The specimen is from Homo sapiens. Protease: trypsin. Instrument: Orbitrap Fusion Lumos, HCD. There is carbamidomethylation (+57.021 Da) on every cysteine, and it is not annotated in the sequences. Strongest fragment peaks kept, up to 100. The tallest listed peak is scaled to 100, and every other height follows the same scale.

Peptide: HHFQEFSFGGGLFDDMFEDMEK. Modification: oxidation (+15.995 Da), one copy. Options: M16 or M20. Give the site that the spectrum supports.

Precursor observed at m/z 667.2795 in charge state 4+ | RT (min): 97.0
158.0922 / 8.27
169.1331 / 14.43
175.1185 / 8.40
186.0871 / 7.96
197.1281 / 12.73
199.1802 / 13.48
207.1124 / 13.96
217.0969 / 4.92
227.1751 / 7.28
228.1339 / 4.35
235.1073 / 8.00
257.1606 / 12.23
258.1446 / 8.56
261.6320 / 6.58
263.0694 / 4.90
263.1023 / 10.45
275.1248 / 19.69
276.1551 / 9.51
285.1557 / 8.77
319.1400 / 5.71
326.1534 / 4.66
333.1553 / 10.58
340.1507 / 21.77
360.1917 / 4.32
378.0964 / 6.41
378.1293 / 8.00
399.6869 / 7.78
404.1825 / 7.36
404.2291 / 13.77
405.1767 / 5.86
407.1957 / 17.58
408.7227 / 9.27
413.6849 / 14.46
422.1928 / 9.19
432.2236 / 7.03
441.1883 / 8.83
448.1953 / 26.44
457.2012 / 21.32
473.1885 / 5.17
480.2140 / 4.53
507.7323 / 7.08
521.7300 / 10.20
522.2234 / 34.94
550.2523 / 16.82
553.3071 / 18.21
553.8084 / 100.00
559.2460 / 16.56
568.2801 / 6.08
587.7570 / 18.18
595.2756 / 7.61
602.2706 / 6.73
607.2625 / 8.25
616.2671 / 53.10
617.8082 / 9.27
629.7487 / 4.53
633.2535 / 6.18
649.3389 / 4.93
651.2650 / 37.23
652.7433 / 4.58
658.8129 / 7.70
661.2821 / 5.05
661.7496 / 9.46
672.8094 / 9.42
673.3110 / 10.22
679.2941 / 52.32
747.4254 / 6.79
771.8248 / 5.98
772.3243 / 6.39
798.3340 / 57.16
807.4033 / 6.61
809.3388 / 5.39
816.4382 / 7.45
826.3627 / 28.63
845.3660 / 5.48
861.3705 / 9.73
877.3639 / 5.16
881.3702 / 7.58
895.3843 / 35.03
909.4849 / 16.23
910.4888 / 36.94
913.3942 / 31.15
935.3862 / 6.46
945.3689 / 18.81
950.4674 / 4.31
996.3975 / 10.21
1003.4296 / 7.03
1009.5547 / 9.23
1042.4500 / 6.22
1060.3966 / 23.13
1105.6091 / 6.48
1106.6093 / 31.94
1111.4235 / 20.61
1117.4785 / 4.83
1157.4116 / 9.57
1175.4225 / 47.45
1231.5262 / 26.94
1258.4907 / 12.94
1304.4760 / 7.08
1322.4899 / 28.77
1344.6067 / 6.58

Position of the modification: M16. Written out: HHFQEFSFGGGLFDDM[Oxidation]FEDMEK. The assignment to M16 agrees with y3+ at 407.1957, y5+ at 651.2650 and y6+ at 798.3340, while the assignment to M20 does not.

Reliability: very high, 99%
Identified fragments:
- y2+, 276.1551
- y3+, 407.1957
- y4+, 522.2234
- y5+, 651.2650
- y6+, 798.3340
- y7+, 945.3689
- y7++, 473.1885
- y8+, 1060.3966
- y9+, 1175.4225
- y10+, 1322.4899
- y10++, 661.7496
- y15++, 877.3639
- b2+, 275.1248
- b3+, 422.1928
- b4+, 550.2523
- b5+, 679.2941
- b5++, 340.1507
- b6+, 826.3627
- b6++, 413.6849
- b7+, 913.3942
- b7++, 457.2012
- b9+, 1117.4785
- b9++, 559.2460
- b10++, 587.7570
- b11+, 1231.5262
- b11++, 616.2671
- b12+, 1344.6067
- b12++, 672.8094
- b15++, 861.3705
- y2-H2O+, 258.1446
- y5-H2O+, 633.2535
- y7-CH4SO+, 881.3702
- y7-CH4SO++, 441.1883
- y8-CH4SO+, 996.3975
- y9-CH4SO+, 1111.4235
- y9-H2O+, 1157.4116
- y10-CH4SO+, 1258.4907
- y10-H2O+, 1304.4760
- y10-CH4SO++, 629.7487
- y10-H2O++, 652.7433
- b3-H2O+, 404.1825
- b5-H2O+, 661.2821
- b6-NH3+, 809.3388
- b7-H2O+, 895.3843
- b7-H2O++, 448.1953
- b8-H2O+, 1042.4500
- b8-H2O++, 521.7300
- b11-H2O++, 607.2625
- internal FS-CO, 207.1124
- internal FS-H2O, 217.0969
- internal GGL, 228.1339
- internal FS, 235.1073
- internal DM[Oxidation], 263.0694
- internal FD, 263.1023
- internal GGGL, 285.1557
- internal FGGG, 319.1400
- internal DDM[Oxidation], 378.0964
- internal FDD, 378.1293
- internal FQE, 405.1767
- b12++ isotope, 673.3110